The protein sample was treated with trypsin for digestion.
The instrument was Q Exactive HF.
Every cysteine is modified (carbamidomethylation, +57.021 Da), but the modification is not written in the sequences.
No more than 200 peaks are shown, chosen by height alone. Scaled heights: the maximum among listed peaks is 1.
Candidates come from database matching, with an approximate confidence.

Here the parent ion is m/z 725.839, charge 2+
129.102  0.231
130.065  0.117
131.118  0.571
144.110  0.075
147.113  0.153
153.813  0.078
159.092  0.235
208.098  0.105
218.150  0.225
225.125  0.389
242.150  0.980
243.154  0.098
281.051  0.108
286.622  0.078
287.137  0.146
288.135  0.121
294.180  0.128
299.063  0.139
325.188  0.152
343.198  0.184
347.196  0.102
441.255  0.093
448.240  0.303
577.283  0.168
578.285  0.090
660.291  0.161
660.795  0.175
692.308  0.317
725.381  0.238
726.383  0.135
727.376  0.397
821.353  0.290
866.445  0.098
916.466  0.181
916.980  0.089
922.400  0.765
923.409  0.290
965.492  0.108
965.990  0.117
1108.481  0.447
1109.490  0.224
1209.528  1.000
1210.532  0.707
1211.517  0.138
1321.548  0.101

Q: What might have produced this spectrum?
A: IQTWTEDETEAK
Estimated confidence: 99%

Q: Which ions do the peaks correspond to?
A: 147.113: y1 +K; 218.150: y2 +A; 347.196: y3 +E; 448.240: y4 +T; 577.283: y5 +E; 692.308: y6 +D; 821.353: y7 +E; 922.400: y8 +T; 1108.481: y9 +W; 1209.528: y10 +T; 242.150: b2 +IQ; 343.198: b3 +T; 129.102: y1-H2O; 660.291: y11-H2O^2+; 225.125: b2-NH3; 325.188: b3-H2O; 288.135: internal TW; 159.092: immonium W; 243.154: b2 13C; 578.285: y5 13C; 660.795: y11-H2O^2+ 13C; 923.409: y8 13C; 1109.490: y9 13C; 1210.532: y10 13C

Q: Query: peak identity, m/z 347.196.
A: At m/z 347.196: y3, corresponding to the last 3 residues (EAK), charge 1+.